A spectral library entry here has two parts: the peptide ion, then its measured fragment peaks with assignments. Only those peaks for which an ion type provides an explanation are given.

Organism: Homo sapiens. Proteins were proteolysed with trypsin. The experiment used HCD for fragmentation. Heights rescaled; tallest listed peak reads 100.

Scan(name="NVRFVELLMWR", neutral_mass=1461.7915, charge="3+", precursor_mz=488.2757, peak_list=[(120.0822, 10, "F immonium"), (159.0922, 4, "W immonium"), (175.1202, 33, "y(1)"), (186.1249, 5, "a(2)"), (344.1738, 9, "y(2)-NH3"), (361.2018, 30, "y(2)"), (492.2430, 89, "y(3)"), (517.2949, 9, "b(4)"), (605.3279, 63, "y(4)"), (616.3583, 22, "b(5)"), (625.3536, 8, "y(9)^2+"), (718.4138, 40, "y(5)"), (728.3859, 6, "b(6)-NH3"), (745.4066, 100, "b(6)"), (858.4902, 39, "b(7)")])
Certainty: near certain

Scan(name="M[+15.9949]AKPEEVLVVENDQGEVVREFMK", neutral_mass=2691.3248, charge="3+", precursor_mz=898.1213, peak_list=[(101.0721, 6, "Q immonium"), (102.0560, 7, "E immonium"), (120.0816, 23, "F immonium"), (129.1031, 100, "y(1)-H2O"), (130.0871, 13, "y(1)-NH3"), (147.1136, 29, "y(1)"), (191.0858, 32, "a(2)"), (200.1410, 11, "int AK"), (219.0812, 35, "b(2)"), (227.1044, 8, "int PE"), (229.1204, 7, "int EV"), (278.1535, 10, "y(2)"), (283.1773, 12, "b(3)-CH4SO"), (347.1773, 21, "b(3)"), (356.1470, 12, "int PEE"), (401.1969, 8, "b(7)^2+"), (455.2157, 12, "int PEEV"), (457.7399, 15, "b(8)^2+"), (507.2693, 11, "b(9)^2+"), (568.3013, 11, "int PEEVL"), (603.3021, 9, "y(10)-NH3^2+"), (611.8189, 18, "y(10)^2+"), (667.3672, 8, "int PEEVLV"), (702.3151, 6, "b(6)"), (710.3651, 7, "y(5)"), (726.3510, 8, "y(12)^2+"), (790.8789, 7, "y(13)^2+"), (801.3862, 18, "b(7)"), (809.4266, 7, "y(6)"), (825.4297, 10, "y(21)^3+"), (876.7913, 15, "p-CH4SO^3+"), (889.9475, 8, "y(15)^2+"), (892.4471, 14, "p-NH3^3+"), (914.4707, 22, "b(8)"), (946.4818, 7, "y(16)^2+"), (1013.5455, 17, "b(9)"), (1037.5448, 7, "y(8)"), (1094.5741, 15, "y(9)"), (1112.5929, 7, "b(10)"), (1164.5753, 6, "y(20)-H2O^2+"), (1173.5938, 71, "y(20)^2+"), (1208.0908, 8, "b(21)^2+"), (1222.6306, 9, "y(10)"), (1337.6578, 7, "y(11)"), (1338.6447, 7, "b(12)-NH3"), (1451.7155, 10, "y(12)"), (1452.6819, 7, "b(13)-H2O"), (1470.7059, 6, "b(13)"), (1580.7418, 11, "y(13)"), (1679.7874, 11, "y(14)")])
Certainty: near certain

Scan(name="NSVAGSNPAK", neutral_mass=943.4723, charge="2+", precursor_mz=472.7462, peak_list=[(129.1022, 50, "y(1)-H2O"), (130.0865, 18, "y(1)-NH3"), (147.1126, 30, "y(1)"), (174.0872, 19, "a(2)"), (184.0712, 9, "b(2)-H2O"), (201.1226, 4, "y(2)-NH3"), (202.0823, 28, "b(2)"), (218.1495, 7, "y(2)"), (283.1397, 20, "b(3)-H2O"), (301.1520, 22, "b(3)"), (315.2028, 28, "y(3)"), (463.7405, 12, "p-H2O^2+"), (516.2730, 4, "y(5)"), (573.2993, 36, "y(6)"), (644.3364, 100, "y(7)"), (743.4004, 27, "y(8)")])
Certainty: near certain

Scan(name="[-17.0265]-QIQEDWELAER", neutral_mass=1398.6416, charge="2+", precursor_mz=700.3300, peak_list=[(175.1190, 63, "y(1)"), (197.1286, 39, "a(2)"), (225.1231, 36, "b(2)"), (240.0983, 11, "int QE-H2O"), (242.1499, 53, "int IQ"), (258.1087, 45, "int QE"), (304.1617, 57, "y(2)"), (325.1873, 12, "a(3)"), (353.1819, 100, "b(3)"), (355.1247, 13, "int QED-H2O"), (371.1927, 35, "int IQE"), (373.1358, 25, "int QED"), (375.1986, 94, "y(3)"), (482.2253, 23, "b(4)"), (488.2834, 94, "y(4)"), (597.2518, 37, "b(5)"), (599.3168, 10, "y(5)-H2O"), (617.3271, 85, "y(5)"), (783.3309, 22, "b(6)"), (803.4043, 65, "y(6)"), (912.3785, 13, "b(7)"), (918.4316, 52, "y(7)"), (1047.4790, 37, "y(8)")])
Certainty: near certain